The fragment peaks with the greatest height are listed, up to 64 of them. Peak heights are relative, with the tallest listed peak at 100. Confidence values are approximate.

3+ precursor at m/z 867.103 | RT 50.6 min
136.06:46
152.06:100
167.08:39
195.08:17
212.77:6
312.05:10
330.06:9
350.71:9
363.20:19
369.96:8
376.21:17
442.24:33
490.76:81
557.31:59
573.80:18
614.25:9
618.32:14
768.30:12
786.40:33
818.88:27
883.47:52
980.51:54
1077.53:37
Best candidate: ELPPPPPAPPPPPAPS[Phospho]PPPAPATSSR
Confidence: low
Neutral mass: 2598.287 Da
What each peak is:
136.06:46 [?]
152.06:100 [?]
167.08:39 [?]
195.08:17 [?]
212.77:6 [?]
312.05:10 [?]
330.06:9 [?]
350.71:9 [?]
363.20:19 [int PPPA]
369.96:8 [?]
376.21:17 [?]
442.24:33 [y9²⁺]
490.76:81 [y10²⁺]
557.31:59 [int PPPPPA]
573.80:18 [y12-H3PO4²⁺]
614.25:9 [?]
618.32:14 [y6]
768.30:12 [?]
786.40:33 [y8]
818.88:27 [?]
883.47:52 [y9]
980.51:54 [y10]
1077.53:37 [?]

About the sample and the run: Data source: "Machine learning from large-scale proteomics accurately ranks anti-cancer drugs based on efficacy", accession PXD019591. The sample is from Homo sapiens. Sample conditions: material: cancer cell line. Proteolysis was carried out with trypsin. Spectra from Q Exactive Plus.